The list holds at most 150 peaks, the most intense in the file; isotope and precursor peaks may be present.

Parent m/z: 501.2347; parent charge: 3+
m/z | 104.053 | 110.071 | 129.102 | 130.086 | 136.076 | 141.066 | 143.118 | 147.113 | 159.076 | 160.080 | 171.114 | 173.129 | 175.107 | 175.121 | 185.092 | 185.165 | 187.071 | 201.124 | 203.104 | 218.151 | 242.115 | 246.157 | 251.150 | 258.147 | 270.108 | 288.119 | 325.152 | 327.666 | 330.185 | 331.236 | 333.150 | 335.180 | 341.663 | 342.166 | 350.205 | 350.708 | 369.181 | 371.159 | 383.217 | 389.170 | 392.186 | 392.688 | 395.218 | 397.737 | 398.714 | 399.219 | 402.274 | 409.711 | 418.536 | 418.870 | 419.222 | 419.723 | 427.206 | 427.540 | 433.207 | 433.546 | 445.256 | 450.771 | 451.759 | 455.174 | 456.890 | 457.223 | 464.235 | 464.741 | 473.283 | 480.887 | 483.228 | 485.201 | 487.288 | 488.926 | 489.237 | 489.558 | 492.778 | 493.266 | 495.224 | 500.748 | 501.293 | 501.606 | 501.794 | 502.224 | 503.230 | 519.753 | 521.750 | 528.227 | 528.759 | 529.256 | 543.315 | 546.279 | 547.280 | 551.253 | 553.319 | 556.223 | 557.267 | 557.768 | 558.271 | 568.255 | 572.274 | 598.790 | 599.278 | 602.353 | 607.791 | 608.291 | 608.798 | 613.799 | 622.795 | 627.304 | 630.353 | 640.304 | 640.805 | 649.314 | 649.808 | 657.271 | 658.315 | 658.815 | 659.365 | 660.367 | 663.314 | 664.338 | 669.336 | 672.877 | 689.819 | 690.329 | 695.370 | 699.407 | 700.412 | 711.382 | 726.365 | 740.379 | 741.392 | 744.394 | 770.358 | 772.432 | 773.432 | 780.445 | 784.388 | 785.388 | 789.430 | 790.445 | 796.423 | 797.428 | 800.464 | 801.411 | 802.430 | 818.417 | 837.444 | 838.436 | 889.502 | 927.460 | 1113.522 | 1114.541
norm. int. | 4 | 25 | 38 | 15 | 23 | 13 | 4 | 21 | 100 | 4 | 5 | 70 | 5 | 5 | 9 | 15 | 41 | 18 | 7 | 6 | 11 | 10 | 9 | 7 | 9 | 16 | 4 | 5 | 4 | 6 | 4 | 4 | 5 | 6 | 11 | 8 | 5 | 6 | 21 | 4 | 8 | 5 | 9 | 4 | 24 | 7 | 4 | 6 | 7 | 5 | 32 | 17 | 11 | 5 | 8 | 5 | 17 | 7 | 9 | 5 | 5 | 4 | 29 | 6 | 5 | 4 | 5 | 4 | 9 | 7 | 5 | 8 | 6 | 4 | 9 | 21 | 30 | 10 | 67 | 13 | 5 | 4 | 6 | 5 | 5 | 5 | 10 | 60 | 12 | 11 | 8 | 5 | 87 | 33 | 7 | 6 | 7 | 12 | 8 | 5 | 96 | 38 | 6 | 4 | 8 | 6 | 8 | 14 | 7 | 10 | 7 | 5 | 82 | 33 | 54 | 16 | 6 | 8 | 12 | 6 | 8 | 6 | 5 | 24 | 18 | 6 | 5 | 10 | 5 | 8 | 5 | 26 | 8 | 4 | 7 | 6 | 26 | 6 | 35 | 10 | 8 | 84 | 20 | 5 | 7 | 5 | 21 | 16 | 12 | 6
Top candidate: DATTGEMHLYHRA
Posterior probability: 99%
Modifications: none; Chemical formula: C63H96N20O21S; Backbone bonds with an ion: 10 of 12; Protein's organism: Cellulophaga lytica; Neutral mass: 1500.682 Da; Peptide ends: one end was not made by the enzyme
Peak labels:
104.053: imm M
110.071: imm H
136.076: imm Y
159.076: a2
160.080: a2 13C
175.107: internal-TT-CO
185.092: internal-TT-H2O
187.071: b2
203.104: internal-TT
246.157: y2
251.150: internal-HL
270.108: b3-H2O
288.119: b3
330.185: y5++
371.159: b4-H2O
383.217: y3
389.170: b4
398.714: y6++
399.219: y6++ 13C
455.174: internal-GEMH
464.235: y7++
464.741: y7++ 13C
519.753: y8-H2O++
528.759: y8++
529.256: y4-NH3
546.279: y4
547.280: y4 13C
557.267: y9++
557.768: y9++ 13C
558.271: y9++ 13C2
598.790: y10-H2O++
599.278: y10-NH3++
607.791: y10++
608.291: y10++ 13C
608.798: y10++ 13C2
649.314: y11-H2O++
658.315: y11++
658.815: y11++ 13C
659.365: y5
660.367: y5 13C
796.423: y6
797.428: y6 13C
927.460: y7
1113.522: y9

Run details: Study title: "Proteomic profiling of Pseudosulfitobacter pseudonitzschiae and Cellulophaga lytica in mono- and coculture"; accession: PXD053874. The study covers Cellulophaga lytica and Pseudosulfitobacter pseudonitzschiae. Experimental condition: material: cells from agar colonies; medium: RMAR agar (1.2% agar). Enzymatic digestion was performed using trypsin. How were the spectra acquired? On Orbitrap Exploris 480, using HCD.